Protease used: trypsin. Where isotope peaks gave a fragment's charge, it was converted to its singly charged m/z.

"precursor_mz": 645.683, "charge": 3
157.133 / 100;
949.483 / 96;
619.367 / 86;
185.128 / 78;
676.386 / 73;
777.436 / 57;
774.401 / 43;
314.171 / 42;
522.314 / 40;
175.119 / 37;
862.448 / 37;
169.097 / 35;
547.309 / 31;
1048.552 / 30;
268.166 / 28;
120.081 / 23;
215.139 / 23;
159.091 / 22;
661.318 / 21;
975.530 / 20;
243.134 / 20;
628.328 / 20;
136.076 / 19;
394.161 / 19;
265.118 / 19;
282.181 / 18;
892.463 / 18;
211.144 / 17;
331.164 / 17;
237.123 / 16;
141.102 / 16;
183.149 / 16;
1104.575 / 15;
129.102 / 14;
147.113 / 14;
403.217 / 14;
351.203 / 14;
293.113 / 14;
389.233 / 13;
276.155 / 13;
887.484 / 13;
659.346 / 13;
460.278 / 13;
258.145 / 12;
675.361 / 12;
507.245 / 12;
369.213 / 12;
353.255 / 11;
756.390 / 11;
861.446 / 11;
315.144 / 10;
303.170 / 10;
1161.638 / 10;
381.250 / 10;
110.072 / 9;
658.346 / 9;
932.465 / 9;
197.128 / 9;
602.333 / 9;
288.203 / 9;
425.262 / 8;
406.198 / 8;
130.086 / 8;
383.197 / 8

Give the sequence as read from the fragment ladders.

Precursor: m/z 645.683; charge: 3+; neutral mass: 1934.027 Da.

For the y series, read from the C-terminus and start from water plus a proton (19.018):
y1 175.119: +156.101 = R
y2 288.203: +113.084 = L/I
y3 425.262: +137.059 = H
y4 522.314: +97.052 = P
y5 619.367: +97.053 = P
y6 676.386: +57.019 = G
y7 777.436: +101.050 = T
y8 892.463: +115.027 = D
y9 949.483: +57.020 = G
y10 1048.552: +99.069 = V
y11 1161.638: +113.086 = L/I
MH+ minus the last y ion: 773.40 = an open gap

b series, N-terminal residue first, counted from a proton (1.007):
b2 211.144: +210.137 = possibly L/I + P (order not shown)
b3 282.181: +71.037 = A
b4 381.250: +99.069 = V
b(n) 774.401: +393.151 = an open gap
b(n) 887.484: +113.083 = L/I

Together the steps give {210.137}AV{393.151}LVGDTGPPHLR, with each open stretch written as its mass. L is written for L/I.

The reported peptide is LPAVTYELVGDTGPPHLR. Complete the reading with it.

LP accounts for the 210.137 gap (calc. 210.137).
TYE accounts for the 393.151 gap (calc. 393.154).
Peptide mass: 1934.026 Da (calculated).

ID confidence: very high, 99%
Marked peaks:
m/z 175.119: y1+
m/z 288.203: y2+
m/z 425.262: y3+
m/z 522.314: y4+
m/z 619.367: y5+
m/z 676.386: y6+
m/z 777.436: y7+
m/z 892.463: y8+
m/z 949.483: y9+
m/z 1048.552: y10+
m/z 1161.638: y11+
m/z 211.144: b2+
m/z 282.181: b3+
m/z 381.250: b4+
m/z 774.401: b7+
m/z 887.484: b8+
m/z 932.465: y9-NH3+
m/z 756.390: b7-H2O+
m/z 183.149: a2+
m/z 353.255: a4+
m/z 141.102: int PA-CO
m/z 169.097: int PA
m/z 215.139: int EL-CO
m/z 237.123: int TY-CO
m/z 243.134: int EL
m/z 265.118: int TY
m/z 268.166: int PAV
m/z 293.113: int YE
m/z 369.213: int PAVT
m/z 394.161: int TYE
m/z 406.198: int YEL
m/z 507.245: int TYEL
m/z 661.318: int PAVTYE
m/z 110.072: imm. H
m/z 136.076: imm. Y